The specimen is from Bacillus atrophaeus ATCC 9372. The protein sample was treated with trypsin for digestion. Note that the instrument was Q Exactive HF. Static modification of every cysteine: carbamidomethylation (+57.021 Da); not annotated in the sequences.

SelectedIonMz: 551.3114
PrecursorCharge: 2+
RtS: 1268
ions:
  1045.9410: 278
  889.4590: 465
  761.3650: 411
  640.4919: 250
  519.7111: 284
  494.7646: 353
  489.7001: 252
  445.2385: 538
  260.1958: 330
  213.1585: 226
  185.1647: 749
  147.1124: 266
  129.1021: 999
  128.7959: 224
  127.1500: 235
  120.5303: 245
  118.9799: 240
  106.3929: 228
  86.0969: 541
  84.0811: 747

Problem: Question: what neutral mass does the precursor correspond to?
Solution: Using (m/z − 1.00728) × 2, the mass is 1100.608 Da.

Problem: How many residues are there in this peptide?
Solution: It contains 9 residues.

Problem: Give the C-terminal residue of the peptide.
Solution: K, lysine.

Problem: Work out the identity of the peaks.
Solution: y1 = 147.1124, y2 = 260.1958, y6 = 761.3650, y7 = 889.4590, y8++ = 494.7646, b2 = 213.1585, y1-H2O = 129.1021, a2 = 185.1647, immonium K-NH3 = 84.0811, immonium L/I = 86.0969

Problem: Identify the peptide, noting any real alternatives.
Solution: LVKDQEEIK - almost certain

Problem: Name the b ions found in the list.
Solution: b2.